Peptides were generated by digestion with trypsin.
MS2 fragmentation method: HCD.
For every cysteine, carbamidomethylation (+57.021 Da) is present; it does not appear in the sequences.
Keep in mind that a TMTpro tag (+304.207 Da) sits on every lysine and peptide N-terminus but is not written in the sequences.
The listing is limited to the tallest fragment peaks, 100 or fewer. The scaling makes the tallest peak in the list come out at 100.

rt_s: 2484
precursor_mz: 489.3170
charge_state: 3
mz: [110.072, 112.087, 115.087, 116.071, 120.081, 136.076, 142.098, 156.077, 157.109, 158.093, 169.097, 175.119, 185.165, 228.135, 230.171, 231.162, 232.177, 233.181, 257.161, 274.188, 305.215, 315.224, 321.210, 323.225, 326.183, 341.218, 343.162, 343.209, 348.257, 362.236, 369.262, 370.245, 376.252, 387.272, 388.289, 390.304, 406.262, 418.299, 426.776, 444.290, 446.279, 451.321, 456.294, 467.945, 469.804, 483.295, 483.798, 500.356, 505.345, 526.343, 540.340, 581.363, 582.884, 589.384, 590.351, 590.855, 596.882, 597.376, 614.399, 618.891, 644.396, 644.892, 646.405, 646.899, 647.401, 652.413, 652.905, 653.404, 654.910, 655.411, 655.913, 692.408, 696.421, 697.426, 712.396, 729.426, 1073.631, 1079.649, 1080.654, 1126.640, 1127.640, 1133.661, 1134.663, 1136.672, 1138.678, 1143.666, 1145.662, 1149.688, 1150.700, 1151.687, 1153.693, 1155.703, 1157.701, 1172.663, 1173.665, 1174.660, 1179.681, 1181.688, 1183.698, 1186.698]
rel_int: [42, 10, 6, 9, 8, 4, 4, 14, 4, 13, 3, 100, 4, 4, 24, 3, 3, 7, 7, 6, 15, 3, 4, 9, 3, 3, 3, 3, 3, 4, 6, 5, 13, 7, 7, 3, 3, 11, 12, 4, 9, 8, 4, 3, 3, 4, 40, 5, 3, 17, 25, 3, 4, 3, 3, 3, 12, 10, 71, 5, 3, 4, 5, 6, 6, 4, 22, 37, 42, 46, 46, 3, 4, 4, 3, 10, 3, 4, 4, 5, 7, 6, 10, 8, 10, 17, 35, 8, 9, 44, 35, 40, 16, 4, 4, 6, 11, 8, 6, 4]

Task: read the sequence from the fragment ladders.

With m/z 489.3170 and charge 3+, the precursor has a neutral mass of 1464.929 Da.

y series, reading in from the C-terminus, initial value water plus a proton (19.018):
y1 175.119: +156.101 = R
y2 274.188: +99.069 = V
y3 387.272: +113.084 = L/I
y4 500.356: +113.084 = L/I
y5 614.399: +114.043 = N
y6 729.426: +115.027 = D
End of the y ladder to MH+: 736.51 = K(+304.21) with the terminal +304.21

The peptide comes out as KDNILVR, calculated mass 1464.927 Da. These steps cannot tell L from I.

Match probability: 99%
Identified fragments:
- y1, 175.119
- y5, 614.399
- b3^2, 483.798
- b4^2, 540.340
- intact tag, 305.215
- y1-NH3, 158.093
- b2^2, 426.776
- b5^2, 596.882
- y5-NH3, 597.376
- imm(R-NH3), 112.087
- y6, 729.426
- y3, 387.272
- y2-NH3, 257.161
- y2, 274.188
- b1^2, 369.262
- y4, 500.356
- y3-NH3, 370.245
- y1-H2O, 157.109
- NIL internal, 341.218
- DNI internal, 343.162
- y6-NH3, 712.396